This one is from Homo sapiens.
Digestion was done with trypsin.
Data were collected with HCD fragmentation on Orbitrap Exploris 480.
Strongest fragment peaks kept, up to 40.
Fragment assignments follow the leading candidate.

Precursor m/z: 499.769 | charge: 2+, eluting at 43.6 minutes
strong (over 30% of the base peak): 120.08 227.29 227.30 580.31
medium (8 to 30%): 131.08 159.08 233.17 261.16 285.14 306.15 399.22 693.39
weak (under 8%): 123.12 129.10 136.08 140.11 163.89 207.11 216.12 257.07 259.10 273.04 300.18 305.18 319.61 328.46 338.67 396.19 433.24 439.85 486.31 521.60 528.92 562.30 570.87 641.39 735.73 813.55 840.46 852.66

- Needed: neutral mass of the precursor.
  Using (m/z − 1.00728) × 2, the mass is 997.523 Da.

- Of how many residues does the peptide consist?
  10 amino acid residues.

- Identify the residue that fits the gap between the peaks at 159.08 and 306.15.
  The separation is 147.07, consistent with phenylalanine (F) at residue mass 147.07.

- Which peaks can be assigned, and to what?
  - 305.18: y3
- 433.24: y5
- 580.31: y6
- 693.39: y7
- 840.46: y8
- 159.08: b2
- 306.15: b3
- 129.10: y1-H2O
- 562.30: y6-H2O
- 131.08: a2
- 120.08: imm(F)

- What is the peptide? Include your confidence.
  SAFLFGATGK
Certainty: secure

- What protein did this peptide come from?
  Amine oxidase [copper-containing] 3 (AOC3, Q16853), residues 497 to 506.

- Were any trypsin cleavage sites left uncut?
  Missed sites: 0.

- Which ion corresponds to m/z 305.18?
  The peak at m/z 305.18 belongs to y3, i.e. the last 3 residues (TGK), charge 1+.